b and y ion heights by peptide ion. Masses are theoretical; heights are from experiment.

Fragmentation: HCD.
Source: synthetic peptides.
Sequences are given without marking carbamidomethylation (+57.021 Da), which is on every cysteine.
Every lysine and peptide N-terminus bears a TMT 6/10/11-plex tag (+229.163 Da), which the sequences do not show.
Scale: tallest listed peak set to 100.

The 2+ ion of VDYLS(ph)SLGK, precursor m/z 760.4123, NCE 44
- 317.210  3.00 y4++
- 329.239  27.00 b1
- 376.276  33.01 y1
- 433.297  33.01 y2
- 444.266  100.00 b2
- 546.381  10.00 y3
- 607.329  25.00 b3
- 633.413  10.00 y4

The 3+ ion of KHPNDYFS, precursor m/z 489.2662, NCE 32
- 106.050  7.00 y1
- 253.118  5.00 y2
- 362.747  20.00 b2++
- 468.295  6.00 b4++
- 525.808  100.00 b5++
- 587.428  2.00 b1
- 607.340  38.99 b6++
- 680.874  5.00 b7++
- 724.487  1.00 b2

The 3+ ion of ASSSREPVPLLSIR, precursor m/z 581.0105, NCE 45
- 175.119  93.99 y1
- 288.203  12.00 y2
- 301.207  22.00 b1
- 349.732  3.00 y6++
- 359.706  40.99 b5++
- 375.235  14.00 y3
- 388.239  23.00 b2
- 424.227  22.00 b6++
- 472.754  21.00 b7++
- 475.271  34.01 b3
- 488.319  22.00 y4
- 522.288  62.01 b8++
- 562.303  30.00 b4
- 570.814  30.00 b9++
- 601.403  17.00 y5
- 627.356  31.01 b10++
- 633.880  1.00 y11++
- 677.396  2.00 y12++
- 683.898  8.00 b11++
- 698.456  100.00 y6
- 718.405  8.00 b5
- 720.912  2.00 y13++
- 727.414  4.00 b12++
- 783.956  4.00 b13++
- 797.524  8.00 y7
- 847.447  2.00 b6
- 894.577  68.02 y8
- 944.500  2.00 b7
- 1023.620  13.00 y9
- 1043.568  6.00 b8
- 1253.705  4.00 b10
- 1366.789  1.00 b11

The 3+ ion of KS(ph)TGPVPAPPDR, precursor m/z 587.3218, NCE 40
- 175.119  100.00 y1
- 242.629  14.00 y4++
- 290.146  2.00 y2
- 294.218  18.99 b1++
- 326.674  8.00 y6++
- 377.717  10.00 b2++
- 387.199  8.00 y3
- 428.241  3.00 b3++
- 456.751  10.00 b4++
- 484.251  45.00 y4
- 554.812  25.00 b6++
- 638.857  9.00 b8++
- 652.341  91.02 y6
- 751.410  5.00 y7
- 754.426  23.00 b2
- 848.462  17.00 y8
- 905.484  13.00 y9
- 1006.532  10.00 y10

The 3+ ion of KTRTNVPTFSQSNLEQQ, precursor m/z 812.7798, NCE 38
- 147.076  41.99 y1
- 275.135  13.00 y2
- 530.337  16.00 b5++
- 579.872  22.00 b6++
- 587.428  7.00 b1
- 628.398  8.00 b7++
- 678.922  35.01 b8++
- 752.456  27.00 b9++
- 795.972  41.99 b10++
- 860.001  42.99 b11++
- 903.517  24.00 b12++
- 960.539  100.00 b13++
- 1017.081  10.00 b14++
- 1081.602  16.00 b15++
- 1145.631  4.00 b16++
- 1158.736  11.00 b6

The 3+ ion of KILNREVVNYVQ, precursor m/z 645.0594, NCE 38
- 147.076  31.01 y1
- 246.145  7.00 y2
- 294.218  2.00 b1++
- 350.760  3.00 b2++
- 407.302  3.00 b3++
- 542.374  2.00 b5++
- 606.895  5.00 b6++
- 656.429  8.00 b7++
- 705.964  13.00 b8++
- 762.985  100.00 b9++
- 844.517  34.01 b10++
- 894.051  3.00 b11++

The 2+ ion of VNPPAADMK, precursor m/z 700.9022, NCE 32
- 329.239  58.98 b1
- 376.276  28.00 y1
- 431.239  8.00 y6++
- 443.282  87.99 b2
- 479.765  38.99 y7++
- 507.316  74.02 y2
- 536.787  6.00 y8++
- 540.334  12.00 b3
- 622.343  17.00 y3
- 693.380  18.01 y4
- 764.417  7.00 y5
- 779.461  3.00 b6
- 861.470  31.01 y6
- 894.488  36.01 b7
- 958.523  100.00 y7
- 1025.529  3.00 b8
- 1072.566  39.99 y8

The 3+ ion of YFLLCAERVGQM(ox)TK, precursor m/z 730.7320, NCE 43
- 376.276  100.00 y1
- 393.234  71.00 b1
- 477.323  30.00 y2
- 532.808  1.00 y7++
- 540.302  60.01 b2
- 624.359  2.00 y3
- 641.844  6.00 b8++
- 653.386  52.98 b3
- 719.889  3.00 b10++
- 766.470  35.01 b4
- 783.919  2.00 b11++
- 809.439  2.00 y5
- 825.947  2.00 y12++
- 926.501  14.00 b5
- 997.538  6.00 b6
- 1126.580  7.00 b7
- 1814.913  2.00 b13

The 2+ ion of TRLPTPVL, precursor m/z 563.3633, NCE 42
- 132.102  29.74 y1
- 231.170  48.66 y2
- 328.223  100.00 y3
- 331.218  10.81 b1
- 349.232  29.74 b4++
- 399.755  89.21 b5++
- 448.282  59.47 b6++
- 487.319  56.74 b2
- 497.816  51.37 b7++
- 526.324  13.51 y5
- 600.403  18.92 b3
- 795.509  10.81 y7
- 798.503  40.55 b5